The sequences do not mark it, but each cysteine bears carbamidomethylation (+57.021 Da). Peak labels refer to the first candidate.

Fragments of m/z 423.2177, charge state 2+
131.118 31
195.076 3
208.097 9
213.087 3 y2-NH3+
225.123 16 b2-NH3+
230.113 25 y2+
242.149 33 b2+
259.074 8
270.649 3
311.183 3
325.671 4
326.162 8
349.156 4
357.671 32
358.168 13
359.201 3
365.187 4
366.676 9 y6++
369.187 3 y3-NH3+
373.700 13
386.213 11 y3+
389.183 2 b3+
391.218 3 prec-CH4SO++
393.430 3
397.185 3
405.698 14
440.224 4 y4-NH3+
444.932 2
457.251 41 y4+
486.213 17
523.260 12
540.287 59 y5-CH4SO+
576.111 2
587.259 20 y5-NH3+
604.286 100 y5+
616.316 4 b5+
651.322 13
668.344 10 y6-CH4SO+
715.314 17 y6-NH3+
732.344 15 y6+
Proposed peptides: {"LQM(ox)ARPN": "99%"}
PTMs: oxidation on M3
Calculated monoisotopic mass: 844.4225 Da
Precursor mass error: -2.0 ppm
Share of listed intensity explained: 65%
Bond coverage: 5 of 6
Protein match: Oncostatin-M (OSM, P13725)
Position in protein: 136-142
Taxon: Homo sapiens
Neutral mass: 844.421 Da
Residues whose order the peaks leave open: P6-N7

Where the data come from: The sample material stems from Homo sapiens. Fragmentation | HCD.